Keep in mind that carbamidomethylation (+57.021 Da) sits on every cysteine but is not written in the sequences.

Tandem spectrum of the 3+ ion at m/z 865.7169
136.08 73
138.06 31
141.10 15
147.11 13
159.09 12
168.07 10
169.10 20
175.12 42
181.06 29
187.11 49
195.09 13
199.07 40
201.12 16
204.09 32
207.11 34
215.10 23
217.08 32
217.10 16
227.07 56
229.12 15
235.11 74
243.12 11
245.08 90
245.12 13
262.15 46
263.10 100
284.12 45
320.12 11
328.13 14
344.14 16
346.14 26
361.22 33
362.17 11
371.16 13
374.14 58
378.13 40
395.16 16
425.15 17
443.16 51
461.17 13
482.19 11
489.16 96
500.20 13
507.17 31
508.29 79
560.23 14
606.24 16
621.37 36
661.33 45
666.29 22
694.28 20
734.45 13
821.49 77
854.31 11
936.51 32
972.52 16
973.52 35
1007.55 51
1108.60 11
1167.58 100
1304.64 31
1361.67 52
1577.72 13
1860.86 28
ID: EDFDVEPADSEGHCADSLIFVSR
Est. probability: 99%
Mods: only the fixed ones
Chemical formula: C110H163N29O42S
Share of listed intensity explained: 69%
Bonds covered: 16 of 22
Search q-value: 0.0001
Measured neutral mass: 2594.129 Da
Residues whose order the peaks leave open: E1-D2, F3-D4, P7-E11
Fragment matches: 1167.58 is y10, 263.10 is int. DF, 489.16 is b4-H2O, 245.08 is b2, 508.29 is y4, 821.49 is y7, 235.11 is int. DF-CO, 374.14 is b3-H2O, 227.07 is b2-H2O, 1361.67 is y12, 1007.55 is y9, 187.11 is int. VS, 262.15 is y2, 284.12 is int. PAD, 175.12 is y1, 378.13 is int. DFD, 621.37 is y5, 361.22 is y3, 217.08 is a2, 936.51 is y8, 507.17 is b4, 1304.64 is y11, 1860.86 is y17, 215.10 is int. DV, 169.10 is int. PA, 344.14 is int. DVE, 201.12 is int. SL, 606.24 is b5, 229.12 is int. VE, 141.10 is int. PA-CO, 371.16 is int. PADS, 500.20 is int. PADSE, 734.45 is y6, 245.12 is y2-NH3, 195.09 is int. GH, 362.17 is int. FDV

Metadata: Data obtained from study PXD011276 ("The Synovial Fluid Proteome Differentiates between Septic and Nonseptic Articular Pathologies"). Material from Equus caballus was analysed. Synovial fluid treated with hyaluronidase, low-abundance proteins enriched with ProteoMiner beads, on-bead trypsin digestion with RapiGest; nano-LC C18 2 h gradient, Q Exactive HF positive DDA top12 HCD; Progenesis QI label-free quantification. Sample conditions: material: synovial fluid; health: healthy; collection: post mortem, abattoir; extract: ProteoMiner low-abundance protein enrichment, on-bead tryptic digest. Protein digestion was performed with trypsin.